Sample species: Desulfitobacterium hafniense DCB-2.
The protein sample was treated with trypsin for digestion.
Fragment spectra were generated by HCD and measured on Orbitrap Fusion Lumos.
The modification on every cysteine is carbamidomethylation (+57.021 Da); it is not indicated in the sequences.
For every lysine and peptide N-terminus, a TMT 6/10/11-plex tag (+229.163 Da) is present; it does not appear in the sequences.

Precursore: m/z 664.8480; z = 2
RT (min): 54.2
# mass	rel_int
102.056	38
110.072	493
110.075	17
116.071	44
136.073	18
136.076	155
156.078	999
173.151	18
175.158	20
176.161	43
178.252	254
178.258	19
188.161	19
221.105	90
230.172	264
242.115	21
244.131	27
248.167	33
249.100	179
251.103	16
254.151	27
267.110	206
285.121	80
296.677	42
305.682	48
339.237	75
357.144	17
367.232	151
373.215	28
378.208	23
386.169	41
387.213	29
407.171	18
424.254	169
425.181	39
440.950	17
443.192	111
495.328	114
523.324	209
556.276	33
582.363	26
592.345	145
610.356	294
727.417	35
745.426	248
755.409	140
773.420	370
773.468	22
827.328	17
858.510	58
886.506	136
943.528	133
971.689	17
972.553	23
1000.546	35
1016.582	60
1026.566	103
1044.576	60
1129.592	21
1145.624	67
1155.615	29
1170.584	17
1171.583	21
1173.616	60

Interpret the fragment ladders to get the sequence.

The precursor ion at m/z 664.8480 carries charge 2+, so its neutral mass is 1327.681 Da.

y-ion series, C-terminus onward, starting at 19.018 (water plus a proton):
y1 156.078: +137.060 = H
y2 285.121: +129.043 = E
y3 386.169: +101.048 = T
y4 443.192: +57.023 = G
y5 556.276: +113.084 = L/I
The last y ion falls 772.41 short of MH+, which corresponds to residues left unassigned

b series, N-terminal end first, starting from the mass of a proton (1.007):
b1 367.232: +366.225 = H with the terminal +229.16
b2 424.254: +57.022 = G
b3 523.324: +99.070 = V
b4 610.356: +87.032 = S
b5 773.420: +163.064 = Y
b6 886.506: +113.086 = L/I
b7 943.528: +57.022 = G
b8 1044.576: +101.048 = T
b9 1173.616: +129.040 = E
Whole peptide (MH+, less water) minus the last b ion: 137.06 = H

The spectrum matches HGVSYIGTEH, whose calculated mass is 1327.672 Da. Telling L from I takes more than these masses.

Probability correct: 0.99
Marked peaks: y1 = 156.08, y2 = 285.12, y3 = 386.17, y4 = 443.19, y5 = 556.28, b1 = 367.23, b2 = 424.25, b3 = 523.32, b4 = 610.36, b5 = 773.42, b5 2+ = 387.21, b6 = 886.51, b7 = 943.53, b8 = 1044.58, b9 = 1173.62, y2-H2O = 267.11, y4-H2O = 425.18, b4-H2O = 592.35, b5-H2O = 755.41, b5-H2O 2+ = 378.21, b8-H2O = 1026.57, b9-H2O = 1155.62, a1 = 339.24, a3 = 495.33, a4 = 582.36, a5 = 745.43, a6 = 858.51, a8 = 1016.58, a9 = 1145.62, internal GVS = 244.13, internal SY = 251.10, E immonium = 102.06, H immonium = 110.07, Y immonium = 136.08, intact tag = 230.17